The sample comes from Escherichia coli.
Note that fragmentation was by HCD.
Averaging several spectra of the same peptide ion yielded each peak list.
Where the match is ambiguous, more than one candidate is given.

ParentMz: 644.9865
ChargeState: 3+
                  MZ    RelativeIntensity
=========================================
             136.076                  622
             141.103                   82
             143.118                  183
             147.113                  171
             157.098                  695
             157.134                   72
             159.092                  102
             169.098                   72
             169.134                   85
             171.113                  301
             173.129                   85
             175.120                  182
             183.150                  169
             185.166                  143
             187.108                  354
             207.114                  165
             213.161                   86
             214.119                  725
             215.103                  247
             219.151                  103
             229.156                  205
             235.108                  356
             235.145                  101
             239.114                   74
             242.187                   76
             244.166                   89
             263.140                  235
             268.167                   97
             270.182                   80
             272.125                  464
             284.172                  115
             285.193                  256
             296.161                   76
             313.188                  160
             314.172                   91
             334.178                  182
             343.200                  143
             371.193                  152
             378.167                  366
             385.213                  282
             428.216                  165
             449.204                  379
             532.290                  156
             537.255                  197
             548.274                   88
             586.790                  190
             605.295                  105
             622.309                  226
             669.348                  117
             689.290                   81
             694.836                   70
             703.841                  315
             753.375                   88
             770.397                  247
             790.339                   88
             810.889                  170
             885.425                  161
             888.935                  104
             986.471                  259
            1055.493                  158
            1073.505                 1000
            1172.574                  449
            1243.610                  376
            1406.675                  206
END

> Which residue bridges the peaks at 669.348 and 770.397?
Gap of 101.049 observed, consistent with residue mass 101.048 for threonine (T).

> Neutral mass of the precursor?
1931.938 Da [(m/z − 1.00728) × 3].

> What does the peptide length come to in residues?
Number of residues: 17.

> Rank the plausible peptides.
[Carbamyl]-LGVDVYAVSTDTHFTHK
P(correct): 0.99

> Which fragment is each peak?
136.076 → imm. Y
143.118 → internal AV-CO
147.113 → y1
157.098 → b1
169.098 → internal VS-H2O
171.113 → internal AV
187.108 → internal VS
207.114 → internal YA-CO
214.119 → b2
215.103 → internal VD
235.108 → internal YA
235.145 → internal VY-CO
239.114 → internal TH
263.140 → internal VY
272.125 → internal GVD
284.172 → y2
285.193 → a3
313.188 → b3
314.172 → internal VDV
334.178 → internal VYA
371.193 → internal GVDV
378.167 → internal DVY
428.216 → b4
449.204 → internal DVYA
532.290 → y4
537.255 → y9++
586.790 → y10++
622.309 → y11++
669.348 → y5
694.836 → y12-H2O++
703.841 → y12++
753.375 → y13++
770.397 → y6
810.889 → y14++
885.425 → y7
888.935 → y16++
986.471 → y8
1055.493 → y9-H2O
1073.505 → y9
1172.574 → y10
1243.610 → y11
1406.675 → y12

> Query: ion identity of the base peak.
m/z 1073.505 = y9; the last 9 residues (STDTHFTHK), charge 1+.

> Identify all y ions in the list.
y1, y2, y4, y5, y6, y7, y8, y9, y10, y11, y12, y13, y14 and y16.

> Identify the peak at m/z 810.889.
The peak at m/z 810.889 is y14++: the last 14 residues (DVYAVSTDTHFTHK), charge 2+.